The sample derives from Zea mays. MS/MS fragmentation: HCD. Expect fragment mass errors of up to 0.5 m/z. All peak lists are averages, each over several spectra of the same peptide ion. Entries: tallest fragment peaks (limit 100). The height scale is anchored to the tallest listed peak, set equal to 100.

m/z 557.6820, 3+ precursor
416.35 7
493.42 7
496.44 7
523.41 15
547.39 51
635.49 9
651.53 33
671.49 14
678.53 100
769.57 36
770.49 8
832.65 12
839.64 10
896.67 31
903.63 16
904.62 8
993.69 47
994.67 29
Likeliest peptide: RLPPTIPGAPVVGGLVK (90%)
Modified residues: none
Intensity explained: 74%
Bond coverage: 6 of 16
Residues whose order the peaks leave open: R1-I6, V11-G13, G14-K17
Assignments:
416.35	y4
547.39	b5-H2O
671.49	y7
678.53	b6
832.65	b8
839.64	y9
896.67	y10
903.63	b9
904.62	b9 13C
993.69	y11
994.67	y11 13C